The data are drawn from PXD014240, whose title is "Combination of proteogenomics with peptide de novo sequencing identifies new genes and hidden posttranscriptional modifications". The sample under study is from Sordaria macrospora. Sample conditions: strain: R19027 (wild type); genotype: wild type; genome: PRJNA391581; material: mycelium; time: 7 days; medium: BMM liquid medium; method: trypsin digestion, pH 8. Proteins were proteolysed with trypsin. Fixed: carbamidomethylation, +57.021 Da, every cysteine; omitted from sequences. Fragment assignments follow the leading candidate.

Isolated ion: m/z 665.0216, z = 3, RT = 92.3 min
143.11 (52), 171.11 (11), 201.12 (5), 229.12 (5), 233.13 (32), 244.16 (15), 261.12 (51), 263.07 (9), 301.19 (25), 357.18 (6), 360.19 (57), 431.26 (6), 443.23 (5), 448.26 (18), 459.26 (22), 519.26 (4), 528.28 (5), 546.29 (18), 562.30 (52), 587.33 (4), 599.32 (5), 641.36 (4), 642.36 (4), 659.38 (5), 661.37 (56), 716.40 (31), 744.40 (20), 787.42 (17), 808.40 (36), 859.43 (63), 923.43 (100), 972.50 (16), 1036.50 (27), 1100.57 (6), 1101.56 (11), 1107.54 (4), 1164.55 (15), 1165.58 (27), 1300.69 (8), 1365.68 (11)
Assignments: 244.16 = y2 +PK, 301.19 = y3 +G, 448.26 = y4 +F, 562.30 = y5 +N, 661.37 = y6 +V, 808.40 = y7 +M[+15.9949], 923.43 = y8 +D, 1036.50 = y9 +L, 1107.54 = y10 +A, 171.11 = b2 +GI, 716.40 = b7, 744.40 = y7-CH4SO, 859.43 = y8-CH4SO, 1100.57 = y11-CH4SO, 1300.69 = y13-CH4SO, 201.12 = int. SL, 229.12 = int. LD, 233.13 = int. PY-CO, 261.12 = int. PY, 263.07 = int. DM[+15.9949], 357.18 = int. GALD, 360.19 = int. PYV, 459.26 = int. PYVV, 546.29 = int. PYVVS, 659.38 = int. PYVVSL
Ranked matches:
1. GIPYVVSLGALDM[+15.9949]VNFGPK - near certain
Modified residues: oxidation on M13
Formula: C92H145N21O26S
Calculated monoisotopic mass: 1992.0390 Da
Precursor error: +2.0 ppm
Explained intensity: 79%
From protein: Uncharacterized protein (SMACR_01553, A0A8S9A366)
Order not shown by the fragments: G1-I2, P3-S7, L8-G9, P18-K19